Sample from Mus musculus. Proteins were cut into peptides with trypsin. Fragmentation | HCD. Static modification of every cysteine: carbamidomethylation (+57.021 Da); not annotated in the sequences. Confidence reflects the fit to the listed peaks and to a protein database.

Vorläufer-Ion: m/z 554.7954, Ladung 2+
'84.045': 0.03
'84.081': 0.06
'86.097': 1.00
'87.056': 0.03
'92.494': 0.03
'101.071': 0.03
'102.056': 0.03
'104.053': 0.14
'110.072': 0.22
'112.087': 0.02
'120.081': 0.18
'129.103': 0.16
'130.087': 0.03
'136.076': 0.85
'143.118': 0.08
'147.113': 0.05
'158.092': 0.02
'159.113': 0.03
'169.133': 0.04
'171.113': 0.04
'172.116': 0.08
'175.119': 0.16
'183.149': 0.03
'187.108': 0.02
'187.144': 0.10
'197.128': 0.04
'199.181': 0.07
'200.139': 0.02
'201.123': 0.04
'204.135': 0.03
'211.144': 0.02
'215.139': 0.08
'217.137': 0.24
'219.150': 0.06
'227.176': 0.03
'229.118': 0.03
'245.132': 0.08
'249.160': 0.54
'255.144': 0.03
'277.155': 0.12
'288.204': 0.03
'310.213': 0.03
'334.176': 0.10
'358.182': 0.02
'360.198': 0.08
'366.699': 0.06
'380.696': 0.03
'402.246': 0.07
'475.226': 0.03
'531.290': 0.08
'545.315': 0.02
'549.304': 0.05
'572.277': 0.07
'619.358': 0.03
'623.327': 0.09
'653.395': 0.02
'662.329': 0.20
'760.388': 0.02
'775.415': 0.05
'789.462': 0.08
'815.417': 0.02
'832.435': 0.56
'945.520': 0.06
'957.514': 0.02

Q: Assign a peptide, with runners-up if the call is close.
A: YLGLMENLR [0.99]

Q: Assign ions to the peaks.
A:
* 84.045 = imm. E-H2O
* 86.097 = imm. L/I
* 87.056 = imm. N
* 102.056 = imm. E
* 104.053 = imm. M
* 112.087 = imm. R-NH3
* 136.076 = imm. Y
* 143.118 = int(LG-CO)
* 158.092 = y1-NH3
* 171.113 = int(LG)
* 175.119 = y1
* 217.137 = int(LM-CO)
* 245.132 = int(LM)
* 249.160 = a2
* 277.155 = b2
* 288.204 = y2
* 334.176 = b3
* 402.246 = y3
* 531.290 = y4
* 662.329 = y5
* 775.415 = y6
* 815.417 = y7-NH3
* 832.435 = y7
* 945.520 = y8

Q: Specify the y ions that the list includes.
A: y1, y2, y3, y4, y5, y6, y7 and y8.

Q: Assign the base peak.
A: The peak at m/z 86.097 is the ion imm. L/I, which here means the immonium ion of leucine or isoleucine.

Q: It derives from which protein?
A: Unconventional myosin-Ic (Myo1c, Q9WTI7), residues 648 to 656.

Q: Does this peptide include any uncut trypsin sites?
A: No, none.